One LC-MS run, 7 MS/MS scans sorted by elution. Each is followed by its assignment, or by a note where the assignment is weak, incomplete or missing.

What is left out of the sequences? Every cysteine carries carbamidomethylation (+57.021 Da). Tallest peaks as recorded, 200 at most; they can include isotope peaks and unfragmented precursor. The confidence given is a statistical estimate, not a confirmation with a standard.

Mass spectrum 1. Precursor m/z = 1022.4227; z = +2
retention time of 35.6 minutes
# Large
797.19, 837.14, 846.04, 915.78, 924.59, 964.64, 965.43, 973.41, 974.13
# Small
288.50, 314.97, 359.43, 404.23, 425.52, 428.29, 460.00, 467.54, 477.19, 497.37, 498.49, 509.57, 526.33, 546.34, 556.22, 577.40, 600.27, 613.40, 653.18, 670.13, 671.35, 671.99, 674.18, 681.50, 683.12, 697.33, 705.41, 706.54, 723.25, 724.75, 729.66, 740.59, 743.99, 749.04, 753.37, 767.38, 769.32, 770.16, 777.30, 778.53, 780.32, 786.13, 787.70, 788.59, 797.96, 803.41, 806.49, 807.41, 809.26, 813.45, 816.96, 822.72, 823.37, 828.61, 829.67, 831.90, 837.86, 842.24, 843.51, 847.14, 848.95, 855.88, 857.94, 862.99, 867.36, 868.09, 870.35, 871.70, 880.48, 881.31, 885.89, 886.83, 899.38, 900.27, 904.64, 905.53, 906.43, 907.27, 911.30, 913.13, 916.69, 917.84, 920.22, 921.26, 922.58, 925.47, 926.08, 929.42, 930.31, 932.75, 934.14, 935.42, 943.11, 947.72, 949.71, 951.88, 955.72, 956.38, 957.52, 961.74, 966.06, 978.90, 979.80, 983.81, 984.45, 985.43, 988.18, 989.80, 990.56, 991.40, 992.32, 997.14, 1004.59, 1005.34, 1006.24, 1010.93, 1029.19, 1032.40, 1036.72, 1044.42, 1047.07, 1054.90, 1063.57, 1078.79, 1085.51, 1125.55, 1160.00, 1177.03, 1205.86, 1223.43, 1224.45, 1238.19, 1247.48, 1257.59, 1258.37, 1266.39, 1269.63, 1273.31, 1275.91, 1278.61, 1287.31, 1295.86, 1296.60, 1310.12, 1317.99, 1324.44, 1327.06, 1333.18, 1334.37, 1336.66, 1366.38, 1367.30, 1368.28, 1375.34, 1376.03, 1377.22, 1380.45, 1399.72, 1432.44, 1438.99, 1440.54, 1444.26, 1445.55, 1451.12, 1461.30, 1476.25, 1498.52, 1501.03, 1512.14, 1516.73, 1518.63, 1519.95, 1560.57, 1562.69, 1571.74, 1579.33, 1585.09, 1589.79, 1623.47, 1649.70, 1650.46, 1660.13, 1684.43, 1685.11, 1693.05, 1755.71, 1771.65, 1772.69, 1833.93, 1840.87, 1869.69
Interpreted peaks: y6 = 769.32 | y10 = 1223.43 | y15++ = 846.04 | y16++ = 929.42 | y17++ = 964.64 | y7-NH3 = 867.36 | y15-H2O++ = 837.14 | y16-H3PO4++ = 880.48 | y17-H3PO4++ = 915.78 | y17-H2O++ = 955.72 | b8-H3PO4 = 723.25 | b12-H2O = 1257.59 | a12 = 1247.48 | y15-H3PO4++ or y14++ = 797.19 | precursor-H3PO4++ = 973.41 | y10 iso1 = 1224.45
Possible peptides:
1. DAS[Phospho]PPGSEPEIDRSS[Phospho]AIR (55%)
2. DAS[Phospho]PPGSEPEIDRS[Phospho]SAIR (35%)
3. DASPPGS[Phospho]EPEIDRSS[Phospho]AIR (5%)
These differ only in where the modification sits.
Precursor neutral mass: 2042.831 Da

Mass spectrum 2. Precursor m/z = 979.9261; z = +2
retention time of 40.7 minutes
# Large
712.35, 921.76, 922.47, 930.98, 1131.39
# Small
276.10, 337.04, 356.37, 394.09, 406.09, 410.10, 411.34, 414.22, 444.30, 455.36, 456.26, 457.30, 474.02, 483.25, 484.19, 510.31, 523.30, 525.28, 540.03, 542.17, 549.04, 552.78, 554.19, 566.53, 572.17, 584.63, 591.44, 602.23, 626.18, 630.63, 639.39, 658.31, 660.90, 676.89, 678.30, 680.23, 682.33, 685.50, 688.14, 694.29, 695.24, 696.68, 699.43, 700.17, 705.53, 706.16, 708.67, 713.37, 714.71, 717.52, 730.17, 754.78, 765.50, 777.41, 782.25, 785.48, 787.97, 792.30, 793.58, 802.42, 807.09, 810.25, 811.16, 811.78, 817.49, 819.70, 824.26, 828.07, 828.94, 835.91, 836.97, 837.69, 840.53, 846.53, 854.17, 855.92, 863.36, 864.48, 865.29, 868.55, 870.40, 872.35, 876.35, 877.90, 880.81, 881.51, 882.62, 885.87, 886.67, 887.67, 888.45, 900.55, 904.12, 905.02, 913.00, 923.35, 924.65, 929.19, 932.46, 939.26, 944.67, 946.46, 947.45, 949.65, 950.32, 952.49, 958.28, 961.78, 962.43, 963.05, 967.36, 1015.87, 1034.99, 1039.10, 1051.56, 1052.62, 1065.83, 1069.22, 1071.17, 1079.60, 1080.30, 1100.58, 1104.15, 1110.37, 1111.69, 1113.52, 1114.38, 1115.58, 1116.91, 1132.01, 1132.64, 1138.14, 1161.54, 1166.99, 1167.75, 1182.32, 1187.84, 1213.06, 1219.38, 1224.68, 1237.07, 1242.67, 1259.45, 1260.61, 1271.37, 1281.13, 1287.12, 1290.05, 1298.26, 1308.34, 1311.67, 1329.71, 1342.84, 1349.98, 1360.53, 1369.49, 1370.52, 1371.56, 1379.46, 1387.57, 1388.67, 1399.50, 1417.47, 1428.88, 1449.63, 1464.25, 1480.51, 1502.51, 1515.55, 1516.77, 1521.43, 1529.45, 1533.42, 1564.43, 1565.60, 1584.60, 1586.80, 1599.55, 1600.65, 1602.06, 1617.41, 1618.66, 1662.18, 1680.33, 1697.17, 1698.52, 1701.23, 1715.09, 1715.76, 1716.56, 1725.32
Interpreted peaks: y4 = 444.30 | y7 = 792.30 | y10 = 1131.39 | y11 = 1259.45 | y12 = 1387.57 | y12++ = 694.29 | y13 = 1502.51 | y14++ = 802.42 | b5 = 572.17 | b6 = 700.17 | b7 = 828.07 | b13 = 1515.55 | b15 = 1715.76 | y10-NH3 = 1114.38 | y12-H2O = 1369.49 | b6-H3PO4 = 602.23 | b7-H3PO4 = 730.17 | b7-H2O = 810.25 | b15-H3PO4 = 1617.41 | b15-NH3 = 1698.52 | precursor-H3PO4++ = 930.98 | b7 iso1 = 828.94 | y11 iso1 = 1260.61 | y12 iso1 = 1388.67
Possible peptides:
1. TSS[Phospho]TDQQPNQSNFSLPK (60%)
2. TS[Phospho]STDQQPNQSNFSLPK (25%)
3. T[Phospho]SSTDQQPNQSNFSLPK (10%)
These differ only in where the modification sits.
Precursor neutral mass: 1957.838 Da

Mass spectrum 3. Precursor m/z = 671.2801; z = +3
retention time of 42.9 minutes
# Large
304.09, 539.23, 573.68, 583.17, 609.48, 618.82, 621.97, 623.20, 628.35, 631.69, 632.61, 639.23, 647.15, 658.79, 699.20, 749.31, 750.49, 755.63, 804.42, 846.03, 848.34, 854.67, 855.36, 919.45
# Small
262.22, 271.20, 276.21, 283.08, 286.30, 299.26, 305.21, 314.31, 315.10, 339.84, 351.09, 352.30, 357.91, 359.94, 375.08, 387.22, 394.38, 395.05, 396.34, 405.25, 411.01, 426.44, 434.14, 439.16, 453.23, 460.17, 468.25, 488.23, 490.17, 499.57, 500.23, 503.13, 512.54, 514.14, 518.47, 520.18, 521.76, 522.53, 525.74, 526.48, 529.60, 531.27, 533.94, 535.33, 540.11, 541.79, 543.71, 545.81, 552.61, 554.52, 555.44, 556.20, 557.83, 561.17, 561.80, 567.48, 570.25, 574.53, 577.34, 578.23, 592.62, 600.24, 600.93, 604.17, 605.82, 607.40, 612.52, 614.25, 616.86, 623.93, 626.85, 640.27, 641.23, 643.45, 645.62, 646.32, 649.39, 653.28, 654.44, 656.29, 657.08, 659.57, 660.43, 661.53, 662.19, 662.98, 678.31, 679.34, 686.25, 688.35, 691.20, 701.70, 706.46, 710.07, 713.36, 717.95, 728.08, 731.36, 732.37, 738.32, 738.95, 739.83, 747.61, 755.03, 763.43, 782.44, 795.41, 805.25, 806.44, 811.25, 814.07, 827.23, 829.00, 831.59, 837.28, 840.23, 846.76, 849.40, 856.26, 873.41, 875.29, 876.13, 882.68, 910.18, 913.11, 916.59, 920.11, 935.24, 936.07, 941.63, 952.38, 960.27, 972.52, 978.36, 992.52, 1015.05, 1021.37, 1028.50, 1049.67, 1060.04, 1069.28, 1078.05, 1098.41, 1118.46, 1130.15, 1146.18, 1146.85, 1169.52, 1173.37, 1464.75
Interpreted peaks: y2 = 304.09 | y3 = 405.25 | y6 = 749.31 | y7 = 848.34 | y12++ = 661.53 | b4 = 520.18 | b6 = 691.20 | b9 = 978.36 | b10++ = 539.23 | b12++ = 632.61 | b14++ = 747.61 | b15++ = 804.42 | b16++ = 854.67 | b17++ = 919.45 | y3-H2O = 387.22 | y6-H2O = 731.36 | b11-H3PO4++ = 533.94 | b12-H2O++ = 623.20 | b13-H3PO4++ = 618.82 | b13-H2O++ = 658.79 | b16-H2O++ = 846.03 | b12-H3PO4++ or b11++ = 583.17 | y6 iso1 = 750.49
Possible peptides:
1. KGS[Phospho]S[Phospho]GNASEVSVACLTER (40%)
2. KGS[Phospho]SGNAS[Phospho]EVSVACLTER (30%)
3. KGSS[Phospho]GNAS[Phospho]EVSVACLTER (30%)
These differ only in where the modification sits.
Precursor neutral mass: 2010.818 Da

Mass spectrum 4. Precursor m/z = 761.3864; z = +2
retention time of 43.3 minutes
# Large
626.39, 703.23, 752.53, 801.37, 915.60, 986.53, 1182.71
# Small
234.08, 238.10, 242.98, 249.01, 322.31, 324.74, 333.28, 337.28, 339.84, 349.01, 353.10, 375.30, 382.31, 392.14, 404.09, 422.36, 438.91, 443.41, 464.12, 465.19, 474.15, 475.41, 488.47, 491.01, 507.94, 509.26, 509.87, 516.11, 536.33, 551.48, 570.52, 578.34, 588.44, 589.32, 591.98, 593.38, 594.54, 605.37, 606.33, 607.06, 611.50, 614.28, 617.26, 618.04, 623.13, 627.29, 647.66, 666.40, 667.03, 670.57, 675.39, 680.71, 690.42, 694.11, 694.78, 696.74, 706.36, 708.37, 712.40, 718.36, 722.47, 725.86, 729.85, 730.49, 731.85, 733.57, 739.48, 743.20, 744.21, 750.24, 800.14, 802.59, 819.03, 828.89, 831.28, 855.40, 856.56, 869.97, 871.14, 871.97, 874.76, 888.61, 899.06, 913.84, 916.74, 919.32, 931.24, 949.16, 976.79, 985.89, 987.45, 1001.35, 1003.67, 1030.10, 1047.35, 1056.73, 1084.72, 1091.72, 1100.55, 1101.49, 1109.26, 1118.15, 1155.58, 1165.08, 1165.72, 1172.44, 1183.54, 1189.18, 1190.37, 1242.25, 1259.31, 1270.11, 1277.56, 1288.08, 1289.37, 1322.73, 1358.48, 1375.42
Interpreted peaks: y2 = 234.08 | y3 = 333.28 | y4 = 404.09 | y5 = 475.41 | y6 = 588.44 | y9 = 801.37 | y10 = 915.60 | y11 = 986.53 | y13 = 1182.71 | y13++ = 591.98 | y14++ = 675.39 | b11 = 1047.35 | y14-H3PO4++ = 626.39 | b6-H3PO4 = 509.26 | b7-H3PO4 = 623.13 | b7-H2O = 703.23 | b12-H2O = 1100.55 | b13-H3PO4 = 1091.72 | b13-NH3 = 1172.44 | b15-H3PO4 = 1277.56 | precursor-H3PO4++ = 712.40 | precursor-H2O++ = 752.53 | y10 iso1 = 916.74 | y11 iso1 = 987.45 | y13 iso1 = 1183.54
Possible peptides:
1. ATS[Phospho]PVANGGVLAAVSK (99%)
Matched intensity: 50%
Precursor neutral mass: 1520.758 Da
Order not fixed by the main ion series: A1-T2, P4-V5, G8-V10, S15-K16

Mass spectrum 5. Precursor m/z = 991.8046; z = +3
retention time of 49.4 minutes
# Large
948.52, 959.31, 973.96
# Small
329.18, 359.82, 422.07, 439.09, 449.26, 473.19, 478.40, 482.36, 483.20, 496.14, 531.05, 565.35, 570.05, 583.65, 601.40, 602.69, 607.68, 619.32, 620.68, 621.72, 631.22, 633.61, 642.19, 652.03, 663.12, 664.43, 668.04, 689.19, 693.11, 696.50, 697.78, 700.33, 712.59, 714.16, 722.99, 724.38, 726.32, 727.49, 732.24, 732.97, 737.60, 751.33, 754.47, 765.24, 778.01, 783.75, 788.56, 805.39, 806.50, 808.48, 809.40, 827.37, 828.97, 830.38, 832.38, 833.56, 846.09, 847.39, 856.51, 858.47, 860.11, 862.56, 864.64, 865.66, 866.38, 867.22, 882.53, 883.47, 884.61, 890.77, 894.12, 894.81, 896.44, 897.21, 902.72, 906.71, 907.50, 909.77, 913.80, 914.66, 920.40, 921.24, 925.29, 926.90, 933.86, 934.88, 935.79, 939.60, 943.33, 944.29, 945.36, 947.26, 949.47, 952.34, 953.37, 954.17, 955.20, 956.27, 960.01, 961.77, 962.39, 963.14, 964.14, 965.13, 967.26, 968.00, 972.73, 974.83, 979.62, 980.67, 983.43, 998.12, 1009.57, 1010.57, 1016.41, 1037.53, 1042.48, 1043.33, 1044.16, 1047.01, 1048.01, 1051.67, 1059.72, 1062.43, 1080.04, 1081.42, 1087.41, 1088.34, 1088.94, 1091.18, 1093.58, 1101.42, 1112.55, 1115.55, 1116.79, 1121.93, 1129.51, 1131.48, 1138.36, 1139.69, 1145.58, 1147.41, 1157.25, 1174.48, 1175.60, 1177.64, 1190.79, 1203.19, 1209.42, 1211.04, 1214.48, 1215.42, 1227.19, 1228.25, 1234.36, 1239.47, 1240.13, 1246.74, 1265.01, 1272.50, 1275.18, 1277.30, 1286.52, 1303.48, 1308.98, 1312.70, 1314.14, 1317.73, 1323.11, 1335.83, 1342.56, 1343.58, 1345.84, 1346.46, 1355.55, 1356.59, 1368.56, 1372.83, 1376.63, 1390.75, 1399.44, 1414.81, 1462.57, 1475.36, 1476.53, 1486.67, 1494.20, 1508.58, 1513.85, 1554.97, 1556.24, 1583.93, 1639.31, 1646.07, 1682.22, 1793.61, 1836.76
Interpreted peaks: y4 = 482.36 | y7 = 805.39 | y14++ = 732.24 | y17++ = 865.66 | b3 = 329.18 | y19-H3PO4++ = 948.52 | b19-H2O++ = 960.01 | y13++ or b7-H3PO4 = 696.50 | b9-H3PO4 or y25+++ = 882.53 | precursor-H3PO4+++ = 959.31 | y4 iso1 = 483.20
Possible peptides:
1. TVQS[Phospho]PNSSVPS[Phospho]PGLAGPVTMTSVHPPIR (85%)
2. TVQSPNS[Phospho]SVPS[Phospho]PGLAGPVTMTSVHPPIR (10%)
These differ only in where the modification sits.
Matched intensity: 24%
Precursor neutral mass: 2972.392 Da
Order not fixed by the main ion series: T1-Q3, S4-S11, P12-L14, A15-T21, S22-H24, P25-R28

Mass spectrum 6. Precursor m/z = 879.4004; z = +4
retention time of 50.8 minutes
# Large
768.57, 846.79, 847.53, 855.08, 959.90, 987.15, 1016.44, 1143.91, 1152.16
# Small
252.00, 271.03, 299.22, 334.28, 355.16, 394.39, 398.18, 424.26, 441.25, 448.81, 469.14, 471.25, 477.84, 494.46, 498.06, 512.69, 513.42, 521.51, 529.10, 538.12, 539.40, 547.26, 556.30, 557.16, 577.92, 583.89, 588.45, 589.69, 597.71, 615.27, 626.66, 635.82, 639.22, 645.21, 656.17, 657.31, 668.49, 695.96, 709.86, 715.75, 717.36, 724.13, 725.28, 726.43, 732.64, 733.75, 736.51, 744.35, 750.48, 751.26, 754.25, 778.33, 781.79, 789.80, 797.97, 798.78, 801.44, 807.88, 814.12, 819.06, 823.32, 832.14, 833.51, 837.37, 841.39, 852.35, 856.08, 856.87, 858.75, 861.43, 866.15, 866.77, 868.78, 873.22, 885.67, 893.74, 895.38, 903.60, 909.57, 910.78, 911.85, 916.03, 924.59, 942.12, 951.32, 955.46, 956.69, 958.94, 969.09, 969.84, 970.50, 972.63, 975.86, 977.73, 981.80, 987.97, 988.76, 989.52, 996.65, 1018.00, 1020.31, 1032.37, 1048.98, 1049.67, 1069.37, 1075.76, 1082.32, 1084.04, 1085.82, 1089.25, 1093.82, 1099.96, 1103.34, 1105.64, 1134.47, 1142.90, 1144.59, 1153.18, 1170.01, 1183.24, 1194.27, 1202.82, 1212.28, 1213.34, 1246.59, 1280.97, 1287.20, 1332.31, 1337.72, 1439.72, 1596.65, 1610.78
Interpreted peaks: y11++ = 626.66 | y12++ = 709.86 | y16++ = 959.90 | y20++ = 1152.16 | y20+++ = 768.57 | y26+++ = 987.15 | y29+++ = 1082.32 | b3 = 271.03 | b5 = 469.14 | b6 = 556.30 | b8 = 750.48 | b16++ = 798.78 | b19++ = 969.09 | y10-H3PO4++ = 529.10 | y14-H3PO4++ = 797.97 | y13++ or b16-H2O++ = 789.80 | y14++ or b17-H2O++ = 846.79 | y17++ or y27+++ = 1016.44 | precursor-H3PO4++++ = 855.08 | b6 iso1 = 557.16
Possible peptides:
1. AQAPTSPPCNSTPSSLLLNCS[Phospho]PSLS[Phospho]PLHPAPR (85%)
2. AQAPTSPPCNSTPSSLLLNCS[Phospho]PS[Phospho]LSPLHPAPR (10%)
These differ only in where the modification sits.
Matched intensity: 50%
Precursor neutral mass: 3513.572 Da
Order not fixed by the main ion series: A1-A3, P4-T5, C9-T12, P13-L16, L17-N19, P22-R32

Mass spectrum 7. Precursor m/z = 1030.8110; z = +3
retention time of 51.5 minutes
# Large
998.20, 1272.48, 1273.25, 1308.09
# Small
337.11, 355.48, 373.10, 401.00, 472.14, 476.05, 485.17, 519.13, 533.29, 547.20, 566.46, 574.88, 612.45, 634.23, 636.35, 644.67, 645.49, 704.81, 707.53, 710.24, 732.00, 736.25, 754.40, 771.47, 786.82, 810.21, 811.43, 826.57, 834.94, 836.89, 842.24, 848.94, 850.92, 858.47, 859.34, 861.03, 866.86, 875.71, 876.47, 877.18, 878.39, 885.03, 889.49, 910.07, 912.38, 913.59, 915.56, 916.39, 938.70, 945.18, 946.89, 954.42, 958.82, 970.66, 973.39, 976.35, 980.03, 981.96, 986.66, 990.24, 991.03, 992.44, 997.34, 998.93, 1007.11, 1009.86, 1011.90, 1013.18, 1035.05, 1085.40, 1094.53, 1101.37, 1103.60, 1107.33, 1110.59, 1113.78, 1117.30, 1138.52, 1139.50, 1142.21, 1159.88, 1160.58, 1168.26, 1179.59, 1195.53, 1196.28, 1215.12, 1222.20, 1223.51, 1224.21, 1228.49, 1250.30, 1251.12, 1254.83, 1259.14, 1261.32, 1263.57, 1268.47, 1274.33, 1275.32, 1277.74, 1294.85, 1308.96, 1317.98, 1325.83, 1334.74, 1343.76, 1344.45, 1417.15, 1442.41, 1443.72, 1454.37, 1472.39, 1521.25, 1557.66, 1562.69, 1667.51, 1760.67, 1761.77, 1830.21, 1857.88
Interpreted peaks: y7 = 877.18 | y21++ = 1103.60 | y23++ = 1195.53 | y25++ = 1272.48 | y26++ = 1308.09 | y27++ = 1343.76 | y28++ = 1417.15 | b6 = 547.20 | y9-NH3 = 1101.37 | y26-H3PO4++ = 1259.14 | y27-H3PO4++ = 1294.85 | b19-H2O++ = 834.94 | b25-H3PO4++ = 1142.21 | precursor-H3PO4+++ = 998.20
Possible peptides:
1. AGEFAAPGALELSAATASASQAKLS[Phospho]PSSS[Phospho]PR (40%)
2. AGEFAAPGALELSAATASASQAKLS[Phospho]PS[Phospho]SSPR (10%)
3. AGEFAAPGALELSAATASASQAKLS[Phospho]PSS[Phospho]SPR (5%)
4. AGEFAAPGALELSAATAS[Phospho]ASQAKLSPSSS[Phospho]PR (5%)
These differ only in where the modification sits.
Precursor neutral mass: 3089.411 Da

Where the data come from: Species of origin: Mus musculus. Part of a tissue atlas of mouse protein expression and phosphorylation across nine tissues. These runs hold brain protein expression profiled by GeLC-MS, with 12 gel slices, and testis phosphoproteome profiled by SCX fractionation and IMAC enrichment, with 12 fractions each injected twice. Recorded for this sample: run type: fraction series; material: testis; extract: phosphopeptides, SCX-IMAC enrichment; fraction: 4. Digestion: trypsin. Data were collected with CID fragmentation on LTQ Orbitrap. The fragment scans are low resolution (about ±0.5 m/z).